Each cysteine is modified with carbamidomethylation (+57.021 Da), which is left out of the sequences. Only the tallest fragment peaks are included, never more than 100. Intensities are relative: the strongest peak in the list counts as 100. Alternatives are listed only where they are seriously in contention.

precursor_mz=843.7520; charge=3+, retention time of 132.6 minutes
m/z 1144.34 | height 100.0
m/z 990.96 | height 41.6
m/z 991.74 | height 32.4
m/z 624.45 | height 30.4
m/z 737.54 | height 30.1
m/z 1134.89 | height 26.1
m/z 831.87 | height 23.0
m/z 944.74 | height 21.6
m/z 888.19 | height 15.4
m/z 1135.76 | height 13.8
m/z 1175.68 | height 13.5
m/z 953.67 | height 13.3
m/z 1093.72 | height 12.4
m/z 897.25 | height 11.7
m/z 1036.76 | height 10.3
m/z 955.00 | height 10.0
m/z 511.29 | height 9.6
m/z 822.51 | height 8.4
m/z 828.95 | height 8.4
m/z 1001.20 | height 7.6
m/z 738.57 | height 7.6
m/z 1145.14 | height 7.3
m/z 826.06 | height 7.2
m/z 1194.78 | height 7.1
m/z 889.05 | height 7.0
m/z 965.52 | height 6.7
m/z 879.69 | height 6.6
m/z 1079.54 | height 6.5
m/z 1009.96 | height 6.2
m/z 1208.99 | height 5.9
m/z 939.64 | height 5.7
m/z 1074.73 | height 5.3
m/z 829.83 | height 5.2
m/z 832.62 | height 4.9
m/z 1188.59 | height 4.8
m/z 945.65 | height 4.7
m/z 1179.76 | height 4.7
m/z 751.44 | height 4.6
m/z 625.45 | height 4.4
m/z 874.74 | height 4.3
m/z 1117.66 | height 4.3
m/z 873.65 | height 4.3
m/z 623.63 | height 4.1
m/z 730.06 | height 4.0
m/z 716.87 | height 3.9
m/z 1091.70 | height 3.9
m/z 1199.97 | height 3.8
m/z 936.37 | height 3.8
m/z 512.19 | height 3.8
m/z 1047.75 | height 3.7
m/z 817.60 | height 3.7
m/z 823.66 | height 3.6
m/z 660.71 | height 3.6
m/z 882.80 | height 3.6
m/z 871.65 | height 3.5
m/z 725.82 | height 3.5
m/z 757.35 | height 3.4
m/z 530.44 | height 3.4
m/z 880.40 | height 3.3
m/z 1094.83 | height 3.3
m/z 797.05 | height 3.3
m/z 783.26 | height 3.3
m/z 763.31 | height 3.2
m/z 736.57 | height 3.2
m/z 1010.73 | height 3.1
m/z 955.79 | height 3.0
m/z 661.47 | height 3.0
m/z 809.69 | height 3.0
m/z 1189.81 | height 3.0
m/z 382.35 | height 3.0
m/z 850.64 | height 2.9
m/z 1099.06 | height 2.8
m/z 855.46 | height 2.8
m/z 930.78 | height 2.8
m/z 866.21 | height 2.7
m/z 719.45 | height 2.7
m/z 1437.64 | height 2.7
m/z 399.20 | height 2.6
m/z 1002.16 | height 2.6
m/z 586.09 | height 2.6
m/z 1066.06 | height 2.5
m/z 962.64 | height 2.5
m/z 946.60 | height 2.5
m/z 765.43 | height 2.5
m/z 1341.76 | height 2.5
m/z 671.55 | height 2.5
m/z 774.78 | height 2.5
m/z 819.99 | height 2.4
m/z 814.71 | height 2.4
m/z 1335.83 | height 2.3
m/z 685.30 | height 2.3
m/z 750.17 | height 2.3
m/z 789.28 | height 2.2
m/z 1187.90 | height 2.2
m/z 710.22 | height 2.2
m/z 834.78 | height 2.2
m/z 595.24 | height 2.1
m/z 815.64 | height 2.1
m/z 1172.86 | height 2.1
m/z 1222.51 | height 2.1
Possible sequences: {"LETNYDHPFAFDNDLLIENLK[+8.0142]": 0.99}
Mass error: +1.1 ppm | Intensity explained: 43% | Backbone bonds with an ion: 13 of 20 | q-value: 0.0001 | Protein match: Uridine kinase (udk, A6QHF2) | Protein positions: 54-74 | Species: Staphylococcus aureus | Neutral mass: 2528.234 Da | Residues the ladder does not order: L1-E2, D6-H7, P8-F9, D12-D14, N19-K21
Annotated peaks:
| m/z | ion |
|---|---|
| 382.35 | y3 |
| 511.29 | y4 |
| 512.19 | y4 13C |
| 624.45 | y5 |
| 625.45 | y5 13C |
| 737.54 | y6 |
| 738.57 | y6 13C |
| 828.95 | y14++ |
| 850.64 | y7 |
| 888.19 | b15-H2O++ |
| 897.25 | b15++ |
| 944.74 | b16-H2O++ |
| 953.67 | b16++ |
| 955.00 | y16++ |
| 1036.76 | y17++ |
| 1093.72 | y18++ |
| 1117.66 | b9 |
| 1144.34 | y19++ |
| 1188.59 | b10 |
| 1194.78 | y10 |
| 1341.76 | y11 |

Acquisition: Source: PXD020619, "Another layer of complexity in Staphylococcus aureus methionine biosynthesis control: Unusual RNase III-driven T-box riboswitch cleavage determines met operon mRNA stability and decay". Sample source (organism): Staphylococcus aureus subsp. aureus str. Newman. Proteolytic enzyme: trypsin. Fragmentation was done with CID. Fragment tolerance: 0.5 m/z.